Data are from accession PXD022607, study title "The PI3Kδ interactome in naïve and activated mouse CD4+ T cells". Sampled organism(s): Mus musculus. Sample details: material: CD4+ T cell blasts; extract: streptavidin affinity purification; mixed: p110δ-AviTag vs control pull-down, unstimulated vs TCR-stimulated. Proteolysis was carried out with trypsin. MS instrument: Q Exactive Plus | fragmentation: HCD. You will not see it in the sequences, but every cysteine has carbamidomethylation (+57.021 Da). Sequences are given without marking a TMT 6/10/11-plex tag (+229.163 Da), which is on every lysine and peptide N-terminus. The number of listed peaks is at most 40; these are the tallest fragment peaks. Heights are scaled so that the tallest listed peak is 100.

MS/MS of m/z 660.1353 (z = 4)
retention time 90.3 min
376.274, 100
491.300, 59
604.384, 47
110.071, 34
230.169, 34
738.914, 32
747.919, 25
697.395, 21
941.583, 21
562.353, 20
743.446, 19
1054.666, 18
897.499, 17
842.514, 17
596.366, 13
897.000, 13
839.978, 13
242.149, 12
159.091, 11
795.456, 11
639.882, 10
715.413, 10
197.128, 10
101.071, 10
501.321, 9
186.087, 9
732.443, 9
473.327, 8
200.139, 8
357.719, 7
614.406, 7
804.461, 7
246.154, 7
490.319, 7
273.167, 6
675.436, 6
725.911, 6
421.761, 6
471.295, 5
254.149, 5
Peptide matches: {"TGLIEVVLHSDTIANIQLN(deam)K": "99%"}
Calculated monoisotopic mass: 2636.5155 Da
Explained intensity: 86%
Backbone bonds with an ion: 17 of 19
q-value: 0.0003
Order not fixed by the main ion series: T1-L3
Identified fragments:
376.274, 100 y1
491.300, 59 y2
604.384, 47 y3
110.071, 34 immonium H
230.169, 34 tag ion
738.914, 32 b12-18^2+
747.919, 25 b12^2+
697.395, 21 b11^2+
941.583, 21 b7
562.353, 20 ?
743.446, 19 b5
1054.666, 18 b8
897.499, 17 b15^2+ isotope
842.514, 17 b6
596.366, 13 b9^2+
897.000, 13 b15^2+
839.978, 13 b14^2+
242.149, 12 int(IQ)
159.091, 11 ?
795.456, 11 b13-18^2+
639.882, 10 b10^2+
715.413, 10 y4-17
197.128, 10 ?
101.071, 10 immonium Q
501.321, 9 b3
186.087, 9 int(AN)
732.443, 9 y4
473.327, 8 a3
200.139, 8 ?
357.719, 7 ?
614.406, 7 b4
804.461, 7 b13^2+
246.154, 7 y2^2+
490.319, 7 ?
273.167, 6 ?
675.436, 6 ?
725.911, 6 ?
421.761, 6 ?
471.295, 5 ?
254.149, 5 ?